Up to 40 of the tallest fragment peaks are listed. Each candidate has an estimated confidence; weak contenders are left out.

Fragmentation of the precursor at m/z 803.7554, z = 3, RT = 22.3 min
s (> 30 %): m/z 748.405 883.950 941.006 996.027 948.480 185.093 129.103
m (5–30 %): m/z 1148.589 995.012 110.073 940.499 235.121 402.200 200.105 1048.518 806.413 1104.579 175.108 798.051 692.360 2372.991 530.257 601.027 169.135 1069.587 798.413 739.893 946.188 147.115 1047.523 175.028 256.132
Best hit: TTAQQIGVDPHLTVAANSSGGVTGK (0.90)
Modified residues: none | Monoisotopic mass: 2408.2296 Da | Error: +6.1 ppm | Share of listed intensity explained: 75% | Bond coverage: 10 of 24 | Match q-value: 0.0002 | From protein: L-lactate permease (C3Y92_09490, A0A4V0YQT7) | Position in protein: 466-490 | Neutral mass: 2408.244 Da | Residues whose order the peaks leave open: T1-Q4, G7-D9, P10-H11, L12-T13, S18-G24
Fragment annotation: 110.073 Imm-H, 129.103 y_1-H2O, 147.115 y_1, 175.108 a_2, 185.093 b_2-H2O, 200.105 AQ internal, 235.121 PH internal, 256.132 b_3-H2O, 402.200 b_4, 530.257 b_5, 692.360 y_8, 739.893 y_16-NH3 2+, 748.405 y_16 2+, 806.413 y_9, 883.950 y_19 2+, 940.499 y_20 2+, 941.006 y_20 2+ iso1, 948.480 y_11, 996.027 y_21-NH3 2+, 1047.523 y_12, 1148.589 b_11

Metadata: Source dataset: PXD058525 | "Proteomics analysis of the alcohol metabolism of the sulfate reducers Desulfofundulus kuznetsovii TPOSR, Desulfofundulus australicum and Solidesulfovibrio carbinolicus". Experimental condition: material: cells; genotype: wild type; treatment: electron donor: ethanol; dose: 20 mM; medium: sulfate basal medium with cobalt and vitamin B12; time: mid-exponential phase. The proteins had been digested by trypsin. Acquired on Orbitrap Exploris 480 with HCD.